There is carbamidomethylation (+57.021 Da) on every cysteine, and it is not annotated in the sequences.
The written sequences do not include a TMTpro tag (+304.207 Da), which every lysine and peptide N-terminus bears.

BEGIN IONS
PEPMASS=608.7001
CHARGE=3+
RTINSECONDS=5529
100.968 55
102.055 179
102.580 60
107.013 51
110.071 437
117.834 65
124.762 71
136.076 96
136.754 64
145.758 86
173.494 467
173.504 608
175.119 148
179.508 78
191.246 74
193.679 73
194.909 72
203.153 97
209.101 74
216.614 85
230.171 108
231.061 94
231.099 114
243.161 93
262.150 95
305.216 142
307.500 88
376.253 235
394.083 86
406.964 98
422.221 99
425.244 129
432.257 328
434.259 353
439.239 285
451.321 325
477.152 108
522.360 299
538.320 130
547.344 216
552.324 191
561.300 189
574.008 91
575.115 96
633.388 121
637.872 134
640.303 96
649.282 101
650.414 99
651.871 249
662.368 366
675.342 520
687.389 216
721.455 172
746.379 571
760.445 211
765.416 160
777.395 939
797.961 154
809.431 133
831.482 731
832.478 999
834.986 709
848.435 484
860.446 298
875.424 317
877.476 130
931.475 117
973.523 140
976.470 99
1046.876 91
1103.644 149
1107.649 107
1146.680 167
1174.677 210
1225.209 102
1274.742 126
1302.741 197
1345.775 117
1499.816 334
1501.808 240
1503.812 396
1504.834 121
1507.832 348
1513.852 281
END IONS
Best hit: ASREEILAQAK [very high, 99%]
PTMs: only the fixed ones | Formula: C67[13C]14H140N18[15N]4O24 | Calculated monoisotopic mass: 1823.0762 Da | Precursor error: +1.2 ppm | Share of listed intensity explained: 22% | Cleavages seen: 6 of 10 | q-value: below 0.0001 | Measured neutral mass: 1823.078 Da
Fragment assignments: 451.32 y1, 522.36 y2, 650.41 y3, 721.46 y4, 376.25 b1, 877.48 b5, 439.24 b5++, 1103.64 b7, 552.32 b7++, 1174.68 b8, 1302.74 b9, 651.87 b9++, 687.39 b10++, 633.39 y3-NH3, 860.45 b5-NH3, 973.52 b6-NH3, 1146.68 a8, 1274.74 a9, 102.06 imm E, 305.22 intact tag
Likely interfering peptide: ELDDATEANEGLSR/3 at m/z 608.64, with 175.12 y1, 262.15 y2, 432.26 y4, 547.34 b2, 561.30 y5, 662.37 b3, 675.34 y6, 746.38 y7, 777.40 b4, 848.44 b5, 875.42 y8, 976.47 y9

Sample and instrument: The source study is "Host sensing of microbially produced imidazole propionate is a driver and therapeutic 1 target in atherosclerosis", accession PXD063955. The specimen is from Mus musculus. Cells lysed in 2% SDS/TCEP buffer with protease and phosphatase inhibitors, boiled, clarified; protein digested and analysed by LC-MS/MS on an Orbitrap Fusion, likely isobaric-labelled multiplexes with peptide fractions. The digest was prepared with trypsin. Fragmentation was carried out by HCD, with Orbitrap Fusion as the instrument.